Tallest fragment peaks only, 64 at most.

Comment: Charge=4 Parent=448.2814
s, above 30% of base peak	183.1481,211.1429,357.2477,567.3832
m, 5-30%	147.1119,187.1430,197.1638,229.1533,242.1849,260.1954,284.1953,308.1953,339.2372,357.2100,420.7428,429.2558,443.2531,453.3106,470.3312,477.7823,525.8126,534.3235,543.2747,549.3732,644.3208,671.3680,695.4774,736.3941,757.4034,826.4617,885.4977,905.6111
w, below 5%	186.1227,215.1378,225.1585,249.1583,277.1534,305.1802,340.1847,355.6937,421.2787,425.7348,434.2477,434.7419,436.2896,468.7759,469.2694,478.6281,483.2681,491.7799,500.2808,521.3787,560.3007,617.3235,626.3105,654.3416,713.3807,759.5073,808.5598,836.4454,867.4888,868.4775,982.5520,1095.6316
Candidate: KLDEGKTLPLKPLPLK 0.99
Mods: none | Error: -6.3 ppm | Backbone bonds with an ion: 12 of 15
Ions assigned: 147.1119: y1 | 260.1954: y2 | 357.2477: y3 | 470.3312: y4 | 567.3832: y5 | 284.1953: y5²⁺ | 695.4774: y6 | 808.5598: y7 | 905.6111: y8 | 453.3106: y8²⁺ | 242.1849: b2 | 357.2100: b3 | 543.2747: b5 | 671.3680: b6 | 885.4977: b8 | 443.2531: b8²⁺ | 982.5520: b9 | 491.7799: b9²⁺ | 1095.6316: b10 | 478.6281: b13³⁺ | 339.2372: y3-H2O | 225.1585: b2-NH3 | 340.1847: b3-NH3 | 654.3416: b6-NH3 | 867.4888: b8-H2O | 868.4775: b8-NH3 | 434.2477: b8-H2O²⁺ | 434.7419: b8-NH3²⁺ | 483.2681: b9-NH3²⁺ | 183.1481: int(LP-CO) | 186.1227: int(GK) | 187.1430: int(TL-CO) | 211.1429: int(LP) | 215.1378: int(TL) | 308.1953: int(PLP) | 421.2787: int(PLPL) | 436.2896: int(PLKP) | 549.3732: int(PLKPL)

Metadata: Proteins were subjected to digestion with trypsin. The mass spectrometer used was Orbitrap Fusion Lumos, with HCD as the fragmentation method.